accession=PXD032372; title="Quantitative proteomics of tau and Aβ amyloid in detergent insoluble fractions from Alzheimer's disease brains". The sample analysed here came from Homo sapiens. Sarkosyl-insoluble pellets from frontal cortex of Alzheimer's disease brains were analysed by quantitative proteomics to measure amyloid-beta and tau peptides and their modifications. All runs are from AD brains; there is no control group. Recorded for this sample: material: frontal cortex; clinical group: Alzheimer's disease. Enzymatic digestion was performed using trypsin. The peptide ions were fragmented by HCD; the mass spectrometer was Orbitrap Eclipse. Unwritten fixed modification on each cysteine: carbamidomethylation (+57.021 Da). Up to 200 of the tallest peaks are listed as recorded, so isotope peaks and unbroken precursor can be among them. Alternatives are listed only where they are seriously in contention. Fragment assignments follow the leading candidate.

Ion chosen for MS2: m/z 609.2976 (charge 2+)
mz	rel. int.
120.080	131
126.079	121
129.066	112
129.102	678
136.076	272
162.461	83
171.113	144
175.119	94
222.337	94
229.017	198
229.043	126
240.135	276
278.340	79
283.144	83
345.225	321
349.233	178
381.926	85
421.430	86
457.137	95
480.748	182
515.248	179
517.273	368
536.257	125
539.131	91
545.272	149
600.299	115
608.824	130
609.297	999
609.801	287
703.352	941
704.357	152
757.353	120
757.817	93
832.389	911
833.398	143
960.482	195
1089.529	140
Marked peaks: 129.07 -> b2, 171.11 -> int. GI, 175.12 -> y1, 345.23 -> y3, 480.75 -> y8 2+, 515.25 -> b5, 517.27 -> y5, 536.26 -> y9-H2O 2+, 545.27 -> y9 2+, 600.30 -> p-H2O 2+, 609.30 -> p 2+, 609.80 -> p 2+ isotope, 703.35 -> y6, 704.36 -> y6 isotope, 832.39 -> y7, 833.40 -> y7 isotope, 960.48 -> y8, 1089.53 -> y9
Proposed peptide: GAEKEWGDGIR
ID confidence: almost certain
Modifications: none | Error: -2.5 ppm | Cleavages seen: 7 of 10 | Measured neutral mass: 1216.581 Da